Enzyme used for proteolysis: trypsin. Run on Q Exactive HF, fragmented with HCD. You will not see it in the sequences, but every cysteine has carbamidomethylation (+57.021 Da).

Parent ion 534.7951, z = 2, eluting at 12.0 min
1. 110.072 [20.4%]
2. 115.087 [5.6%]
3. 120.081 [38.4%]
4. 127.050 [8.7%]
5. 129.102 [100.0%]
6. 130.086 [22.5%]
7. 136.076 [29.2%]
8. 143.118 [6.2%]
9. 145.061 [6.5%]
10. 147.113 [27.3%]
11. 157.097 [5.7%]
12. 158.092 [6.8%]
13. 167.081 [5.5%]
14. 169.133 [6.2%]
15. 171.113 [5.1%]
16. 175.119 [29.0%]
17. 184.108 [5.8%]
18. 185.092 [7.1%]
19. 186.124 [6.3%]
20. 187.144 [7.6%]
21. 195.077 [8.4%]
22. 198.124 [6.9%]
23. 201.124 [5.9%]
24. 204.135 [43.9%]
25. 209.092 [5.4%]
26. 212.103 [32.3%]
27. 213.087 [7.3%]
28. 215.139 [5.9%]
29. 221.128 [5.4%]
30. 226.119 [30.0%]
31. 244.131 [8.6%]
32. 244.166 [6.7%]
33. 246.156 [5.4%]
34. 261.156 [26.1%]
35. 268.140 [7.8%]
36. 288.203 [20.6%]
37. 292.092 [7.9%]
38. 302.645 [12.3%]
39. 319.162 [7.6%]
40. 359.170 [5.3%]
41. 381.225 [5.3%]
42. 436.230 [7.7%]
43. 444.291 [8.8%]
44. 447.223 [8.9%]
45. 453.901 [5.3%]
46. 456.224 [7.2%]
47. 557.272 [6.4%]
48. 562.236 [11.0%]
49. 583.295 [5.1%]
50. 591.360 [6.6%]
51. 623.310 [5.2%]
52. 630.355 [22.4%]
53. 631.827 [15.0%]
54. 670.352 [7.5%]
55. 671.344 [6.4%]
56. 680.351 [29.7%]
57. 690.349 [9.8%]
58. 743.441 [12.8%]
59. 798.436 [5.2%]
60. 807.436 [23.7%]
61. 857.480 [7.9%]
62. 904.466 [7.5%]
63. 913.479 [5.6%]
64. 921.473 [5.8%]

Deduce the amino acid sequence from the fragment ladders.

With a charge of 2+, the precursor at m/z 534.7951 amounts to 1067.576 Da as a neutral molecule.

Series: y; read from: C-terminus; start: water plus a proton (19.018):
y1 175.119: +156.101 = R
y2 246.156: +71.037 = A
y4 444.291: +198.135 = a mass that would fit V + V
y ion 630.355: +186.064 = possibly W, or A + D, or E + G
y ion 743.441: +113.086 = L/I
y ion 857.480: +114.039 = N
Delta mass, final y ion to intact peptide (MH+): 211.10 = possibly N + P

Result: <gap 211.10>NL<gap 186.064><gap 198.135>AR, incomplete where a mass is shown. Any L could be I.

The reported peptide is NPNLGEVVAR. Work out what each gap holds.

211.10: NP, 211.096 by calculation
186.064: GE, 186.064 by calculation
198.135: VV, 198.137 by calculation
The whole peptide comes to 1067.572 Da, against 1067.576 measured.

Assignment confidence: secure
Marked peaks:
  158.092 y(1)-NH3+
  175.119 y(1)+
  184.108 a(2)+
  195.077 b(2)-NH3+
  212.103 b(2)+
  246.156 y(2)+
  444.291 y(4)+
  630.355 y(6)+
  743.441 y(7)+
  857.480 y(8)+
Apparently also in the isolation window: GSVPPNFTLKDQDGK (3+, m/z 534.94): b(2)+ 145.061, y(1)+ 147.113, y(2)+ 204.135, b(3)+ 244.131, y(3)+ 319.162, y(4)+ 447.223, b(9)+ 913.479